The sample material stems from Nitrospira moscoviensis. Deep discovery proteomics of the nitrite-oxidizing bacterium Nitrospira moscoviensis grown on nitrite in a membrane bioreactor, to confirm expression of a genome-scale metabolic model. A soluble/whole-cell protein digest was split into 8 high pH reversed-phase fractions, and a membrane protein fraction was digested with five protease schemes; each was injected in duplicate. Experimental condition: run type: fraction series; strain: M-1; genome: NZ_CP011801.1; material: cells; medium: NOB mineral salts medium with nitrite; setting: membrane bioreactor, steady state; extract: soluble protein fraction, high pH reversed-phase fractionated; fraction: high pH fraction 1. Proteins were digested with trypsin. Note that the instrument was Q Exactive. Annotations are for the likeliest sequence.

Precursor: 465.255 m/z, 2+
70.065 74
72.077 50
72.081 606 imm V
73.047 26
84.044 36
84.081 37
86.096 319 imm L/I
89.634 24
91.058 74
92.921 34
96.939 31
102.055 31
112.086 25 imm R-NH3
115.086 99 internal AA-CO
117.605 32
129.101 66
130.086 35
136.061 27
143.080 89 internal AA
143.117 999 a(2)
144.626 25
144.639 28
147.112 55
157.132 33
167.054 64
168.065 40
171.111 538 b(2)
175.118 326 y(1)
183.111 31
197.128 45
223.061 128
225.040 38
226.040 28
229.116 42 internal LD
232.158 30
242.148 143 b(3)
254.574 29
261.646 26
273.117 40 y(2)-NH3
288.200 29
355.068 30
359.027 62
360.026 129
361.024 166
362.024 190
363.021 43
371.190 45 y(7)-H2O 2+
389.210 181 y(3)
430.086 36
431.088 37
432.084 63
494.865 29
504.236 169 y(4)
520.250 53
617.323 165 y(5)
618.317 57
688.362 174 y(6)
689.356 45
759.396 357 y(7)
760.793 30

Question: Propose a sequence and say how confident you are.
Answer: AVAALDVDR [0.99]

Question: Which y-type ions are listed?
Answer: y1, y3, y4, y5, y6 and y7.

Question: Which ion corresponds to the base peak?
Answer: Ion: a(2). m/z: 143.117. Corresponds to the first 2 residues (AV), charge 1+, minus CO.

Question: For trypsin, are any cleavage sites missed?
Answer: No, none.

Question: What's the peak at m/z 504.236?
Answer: Peak at m/z 504.236, assigned y(4): the last 4 residues (DVDR), charge 1+.